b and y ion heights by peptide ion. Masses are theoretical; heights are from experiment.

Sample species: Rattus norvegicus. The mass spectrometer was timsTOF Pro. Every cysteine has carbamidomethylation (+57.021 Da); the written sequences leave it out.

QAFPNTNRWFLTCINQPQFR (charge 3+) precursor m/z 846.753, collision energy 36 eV
347.171: 50 b3 / 531.761: 76 y8^2
547.299: 60 y4 / 631.807: 81 b10^2
675.357: 55 y5 / 688.349: 100 b11^2
789.400: 63 y6 / 805.401: 62 y12^2
818.888: 36 b13^2 / 902.484: 29 y7
940.473: 89 y14^2 / 1062.515: 45 y8
1096.545: 83 y17^2 / 1115.538: 32 b9
1163.563: 7 y9 / 1170.079: 55 y18^2
1262.607: 29 b10

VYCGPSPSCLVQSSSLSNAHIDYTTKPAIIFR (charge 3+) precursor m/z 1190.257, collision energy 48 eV
263.139: 59 b2 / 480.191: 28 b4
605.353: 50 y10^2 / 664.276: 30 b6
716.445: 22 y6 / 945.588: 84 y8
1111.084: 100 y20^2 / 1363.115: 61 b25^2
1453.247: 37 y26^2

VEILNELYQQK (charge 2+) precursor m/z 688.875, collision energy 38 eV
229.118: 75 b2 / 342.202: 100 b3
566.293: 60 y4 / 679.377: 29 y5
698.372: 62 b6 / 808.420: 90 y6
811.456: 93 b7 / 922.463: 42 y7
974.519: 74 b8 / 1035.547: 58 y8
1148.631: 54 y9

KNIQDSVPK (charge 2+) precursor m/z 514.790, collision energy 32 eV
343.234: 100 y3 / 356.229: 36 b3
545.293: 64 y5 / 599.315: 69 b5
673.352: 63 y6 / 686.347: 66 b6
785.415: 60 b7 / 786.436: 34 y7
882.468: 48 b8 / 900.479: 82 y8

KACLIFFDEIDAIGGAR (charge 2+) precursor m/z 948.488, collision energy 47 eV
473.254: 93 b4 / 473.283: 29 y5
544.320: 100 y6 / 586.338: 80 b5
659.347: 42 y7 / 733.407: 40 b6
772.431: 49 y8 / 880.475: 41 b7
901.474: 38 y9 / 995.502: 34 b8
1016.501: 43 y10 / 1124.544: 25 b9
1163.569: 26 y11 / 1310.638: 46 y12
1423.722: 44 y13